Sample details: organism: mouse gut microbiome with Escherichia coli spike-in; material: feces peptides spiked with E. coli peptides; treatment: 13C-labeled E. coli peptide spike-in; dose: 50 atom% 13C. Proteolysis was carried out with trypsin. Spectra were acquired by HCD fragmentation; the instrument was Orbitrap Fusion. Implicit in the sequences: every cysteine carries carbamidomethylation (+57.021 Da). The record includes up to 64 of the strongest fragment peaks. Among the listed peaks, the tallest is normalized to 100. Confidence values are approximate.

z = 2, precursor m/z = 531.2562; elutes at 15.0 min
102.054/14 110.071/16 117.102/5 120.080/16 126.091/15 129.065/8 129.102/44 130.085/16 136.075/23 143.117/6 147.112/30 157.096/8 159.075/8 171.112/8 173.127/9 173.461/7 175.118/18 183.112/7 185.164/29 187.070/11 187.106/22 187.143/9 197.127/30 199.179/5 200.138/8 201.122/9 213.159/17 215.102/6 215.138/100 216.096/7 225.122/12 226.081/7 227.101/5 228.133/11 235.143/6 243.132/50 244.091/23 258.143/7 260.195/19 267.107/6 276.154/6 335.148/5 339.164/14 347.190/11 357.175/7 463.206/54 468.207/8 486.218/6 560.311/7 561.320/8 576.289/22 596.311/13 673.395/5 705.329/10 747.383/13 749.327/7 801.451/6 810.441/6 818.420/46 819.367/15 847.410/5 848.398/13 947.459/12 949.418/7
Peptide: EINEIGACR 99%
PTMs: only the fixed ones; Theoretical neutral mass: 1060.4971 Da; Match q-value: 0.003; Observed mass: 1060.498 Da
Ions assigned: {"215.138": "a2", "463.206": "y4", "243.132": "b2", "576.289": "y5", "175.118": "y1", "819.367": "y7", "339.164": "b3-H2O", "102.054": "a1", "225.122": "b2-H2O", "705.329": "y6", "468.207": "b4-H2O", "357.175": "b3", "486.218": "b4", "335.148": "y2"}